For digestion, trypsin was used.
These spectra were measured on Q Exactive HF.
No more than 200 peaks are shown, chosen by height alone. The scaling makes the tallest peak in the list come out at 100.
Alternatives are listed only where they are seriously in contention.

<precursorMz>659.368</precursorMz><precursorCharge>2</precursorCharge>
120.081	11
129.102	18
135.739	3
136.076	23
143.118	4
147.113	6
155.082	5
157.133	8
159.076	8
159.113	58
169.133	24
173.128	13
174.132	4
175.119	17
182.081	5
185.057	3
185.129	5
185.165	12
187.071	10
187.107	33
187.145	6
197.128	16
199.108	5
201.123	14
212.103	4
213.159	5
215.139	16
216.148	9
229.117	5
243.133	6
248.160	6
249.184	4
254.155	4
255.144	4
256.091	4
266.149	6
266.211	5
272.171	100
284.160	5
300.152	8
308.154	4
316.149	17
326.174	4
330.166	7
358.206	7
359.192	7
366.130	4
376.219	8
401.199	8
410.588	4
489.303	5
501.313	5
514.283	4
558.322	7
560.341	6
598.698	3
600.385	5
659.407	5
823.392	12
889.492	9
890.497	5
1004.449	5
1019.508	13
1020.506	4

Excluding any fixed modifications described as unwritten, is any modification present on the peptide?
No, nothing to report.

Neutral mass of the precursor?
Neutral mass = 2 × (m/z − 1.00728) = 1316.721 Da.

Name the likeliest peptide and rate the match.
SVEITDLAIQTK
Confidence in the match: 99%

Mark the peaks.
a2 (159.113), b2 (187.107), y1-H2O (129.102), b3 (316.149), y8 (889.492), y3 (376.219), y3-H2O (358.206), y3-NH3 (359.192), int(ITD) (330.166), y5 (560.341), y1 (147.113), y2 (248.160), y8 isotope (890.497), y4 (489.303)

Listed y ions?
y1, y2, y3, y4, y5 and y8.

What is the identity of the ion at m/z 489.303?
m/z 489.303: y4, the last 4 residues (IQTK), charge 1+.

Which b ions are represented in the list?
b2 and b3.